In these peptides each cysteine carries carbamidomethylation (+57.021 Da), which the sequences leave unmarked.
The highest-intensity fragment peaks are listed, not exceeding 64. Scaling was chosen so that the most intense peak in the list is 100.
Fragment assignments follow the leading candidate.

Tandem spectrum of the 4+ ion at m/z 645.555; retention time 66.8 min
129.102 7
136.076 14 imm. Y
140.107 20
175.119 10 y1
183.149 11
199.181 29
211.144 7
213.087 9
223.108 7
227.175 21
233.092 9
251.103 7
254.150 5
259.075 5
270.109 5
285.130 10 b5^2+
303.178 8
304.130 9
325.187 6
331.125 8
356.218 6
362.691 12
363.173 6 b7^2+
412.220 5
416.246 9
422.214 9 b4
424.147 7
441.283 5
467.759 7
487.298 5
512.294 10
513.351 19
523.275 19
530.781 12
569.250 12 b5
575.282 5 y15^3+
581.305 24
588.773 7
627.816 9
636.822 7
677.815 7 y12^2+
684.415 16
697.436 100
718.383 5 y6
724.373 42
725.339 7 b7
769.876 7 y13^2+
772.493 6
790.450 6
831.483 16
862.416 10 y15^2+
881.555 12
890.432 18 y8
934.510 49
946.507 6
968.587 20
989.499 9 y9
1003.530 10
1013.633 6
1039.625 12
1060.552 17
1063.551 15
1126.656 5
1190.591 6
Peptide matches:
#1 HQGVM(ox)VGMGQK(prop)DSYVGDEAQSKR	40%
#2 none of these	60%

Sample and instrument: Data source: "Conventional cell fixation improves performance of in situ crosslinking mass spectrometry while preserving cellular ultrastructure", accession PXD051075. Species listed for the study: Escherichia coli and Homo sapiens. Recorded for this sample: strain: A549; material: cells; treatment: no fixation; dose: 1 mM labeling reagent; time: 30 min labeling; medium: Ham's F-12K with 10% FBS. Protease used: trypsin. Spectra were acquired by HCD fragmentation; the instrument was Orbitrap Eclipse.